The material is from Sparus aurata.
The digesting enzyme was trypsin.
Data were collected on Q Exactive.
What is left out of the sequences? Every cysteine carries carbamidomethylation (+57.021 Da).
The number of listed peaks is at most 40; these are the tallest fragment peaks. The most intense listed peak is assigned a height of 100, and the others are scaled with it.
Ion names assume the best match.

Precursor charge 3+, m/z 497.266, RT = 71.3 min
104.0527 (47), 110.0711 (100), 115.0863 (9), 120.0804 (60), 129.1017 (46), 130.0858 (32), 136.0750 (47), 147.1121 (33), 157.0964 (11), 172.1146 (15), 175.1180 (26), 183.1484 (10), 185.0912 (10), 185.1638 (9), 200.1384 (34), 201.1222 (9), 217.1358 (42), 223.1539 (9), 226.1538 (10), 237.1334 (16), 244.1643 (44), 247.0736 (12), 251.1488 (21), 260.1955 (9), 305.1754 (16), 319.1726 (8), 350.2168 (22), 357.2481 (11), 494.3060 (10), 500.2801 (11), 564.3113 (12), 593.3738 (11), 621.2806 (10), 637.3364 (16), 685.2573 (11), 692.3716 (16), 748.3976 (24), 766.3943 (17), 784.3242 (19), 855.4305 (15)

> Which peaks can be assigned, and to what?
110.0711 is imm H, 104.0527 is imm M, 129.1017 is y_1-H2O, 244.1643 is y_2, 147.1121 is y_1, 130.0858 is y_1-NH3, 350.2168 is internal IVH, 784.3242 is b_7, 564.3113 is y_10-NH3^2, 247.0736 is b_2, 357.2481 is y_3, 593.3738 is y_5, 685.2573 is b_6, 494.3060 is y_4, 226.1538 is y_2-H2O

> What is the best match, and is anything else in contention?
  MDVHSDVIVHLPK, 99%